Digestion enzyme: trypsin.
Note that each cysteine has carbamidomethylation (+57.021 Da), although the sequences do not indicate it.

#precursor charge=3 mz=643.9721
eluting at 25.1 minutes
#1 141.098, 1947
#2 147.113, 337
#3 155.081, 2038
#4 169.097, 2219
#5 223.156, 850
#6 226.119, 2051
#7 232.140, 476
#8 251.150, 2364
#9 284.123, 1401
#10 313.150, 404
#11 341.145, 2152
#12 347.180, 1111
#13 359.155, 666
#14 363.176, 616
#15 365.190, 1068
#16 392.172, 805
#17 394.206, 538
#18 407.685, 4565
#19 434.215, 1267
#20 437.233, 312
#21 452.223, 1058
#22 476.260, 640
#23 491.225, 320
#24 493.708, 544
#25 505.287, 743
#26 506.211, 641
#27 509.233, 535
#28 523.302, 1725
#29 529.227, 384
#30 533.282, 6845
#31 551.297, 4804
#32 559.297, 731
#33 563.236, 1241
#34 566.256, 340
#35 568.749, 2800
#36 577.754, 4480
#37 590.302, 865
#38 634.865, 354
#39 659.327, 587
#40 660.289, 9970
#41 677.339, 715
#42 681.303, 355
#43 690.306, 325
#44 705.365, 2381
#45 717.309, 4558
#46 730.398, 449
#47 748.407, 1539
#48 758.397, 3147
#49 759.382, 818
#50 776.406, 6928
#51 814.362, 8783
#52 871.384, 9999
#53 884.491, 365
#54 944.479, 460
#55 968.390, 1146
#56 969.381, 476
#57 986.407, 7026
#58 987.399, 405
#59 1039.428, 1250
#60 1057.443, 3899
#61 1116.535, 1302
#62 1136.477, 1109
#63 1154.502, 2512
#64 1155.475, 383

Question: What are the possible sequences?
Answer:
* HLNSVPGAPAN[Deamidated]GPGPGNCGR (confidence 99%)

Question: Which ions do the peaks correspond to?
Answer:
m/z 232.140: y2
m/z 392.172: y3
m/z 506.211: y4
m/z 563.236: y5
m/z 660.289: y6
m/z 717.309: y7
m/z 359.155: y7^2+
m/z 814.362: y8
m/z 407.685: y8^2+
m/z 871.384: y9
m/z 986.407: y10
m/z 493.708: y10^2+
m/z 1057.443: y11
m/z 529.227: y11^2+
m/z 1154.502: y12
m/z 577.754: y12^2+
m/z 690.306: y15^2+
m/z 251.150: b2
m/z 365.190: b3
m/z 452.223: b4
m/z 551.297: b5
m/z 705.365: b7
m/z 776.406: b8
m/z 437.233: b9^2+
m/z 944.479: b10
m/z 1116.535: b12
m/z 969.381: y10-NH3
m/z 347.180: b3-H2O
m/z 434.215: b4-H2O
m/z 533.282: b5-H2O
m/z 758.397: b8-H2O
m/z 759.382: b8-NH3
m/z 223.156: a2
m/z 523.302: a5
m/z 748.407: a8
m/z 155.081: internal-PG
m/z 169.097: internal-AP
m/z 226.119: internal-PGA
m/z 284.123: internal-PAN[Deamidated]
m/z 341.145: internal-PAN[Deamidated]G
m/z 394.206: internal-PGAPA
m/z 509.233: internal-PGAPAN[Deamidated]

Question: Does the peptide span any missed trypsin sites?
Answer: Count: 0.

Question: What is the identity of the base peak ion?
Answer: m/z 871.384 is due to y9, that is, the last 9 residues (GPGPGNCGR), charge 1+.